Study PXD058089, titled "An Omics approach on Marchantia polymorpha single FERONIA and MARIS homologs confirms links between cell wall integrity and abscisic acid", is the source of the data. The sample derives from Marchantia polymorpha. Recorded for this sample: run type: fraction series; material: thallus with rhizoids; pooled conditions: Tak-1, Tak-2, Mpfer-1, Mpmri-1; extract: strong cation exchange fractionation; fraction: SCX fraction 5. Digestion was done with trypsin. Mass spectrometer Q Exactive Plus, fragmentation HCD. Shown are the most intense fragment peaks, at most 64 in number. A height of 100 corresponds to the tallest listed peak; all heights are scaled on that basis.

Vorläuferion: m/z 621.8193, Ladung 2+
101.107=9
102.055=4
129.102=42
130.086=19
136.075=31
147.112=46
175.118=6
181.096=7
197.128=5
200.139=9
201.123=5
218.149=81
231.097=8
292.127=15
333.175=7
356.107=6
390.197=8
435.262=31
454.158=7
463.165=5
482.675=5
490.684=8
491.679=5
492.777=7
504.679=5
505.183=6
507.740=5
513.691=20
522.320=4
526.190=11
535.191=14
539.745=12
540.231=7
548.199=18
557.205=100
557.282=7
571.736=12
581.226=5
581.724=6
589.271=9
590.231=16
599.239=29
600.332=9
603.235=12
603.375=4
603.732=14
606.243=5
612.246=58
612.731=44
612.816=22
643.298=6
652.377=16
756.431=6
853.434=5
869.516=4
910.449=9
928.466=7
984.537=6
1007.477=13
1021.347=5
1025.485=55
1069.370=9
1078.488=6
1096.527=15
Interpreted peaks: 147.11 y1, 218.15 y2, 333.18 y3, 390.20 y4, 600.33 y6, 756.43 y7, 869.52 y8, 435.26 y8 2+, 984.54 y9, 492.78 y9 2+, 643.30 b5, 853.43 b7, 910.45 b8, 1025.49 b9, 1096.53 b10, 129.10 y1-H2O, 130.09 y1-NH3, 200.14 y2-H2O, 201.12 y2-NH3, 356.11 b3-H2O, 1007.48 b9-H2O, 102.06 a1, 231.10 a2, 612.82 prec-H2O 2+, 101.11 immonium K
Likeliest peptide: EEDIRPIGN(deam)AK, 99%
PTMs: deamidation on N9; Chemical formula: C52H87N15O20; Matched intensity: 44%; Backbone bonds with an ion: 8 of 10; Protein match: glutamate synthase (ferredoxin) (AXG93_3217s1470, A0A176VWF3); Position in protein: 387-397; Taxon: Marchantia polymorpha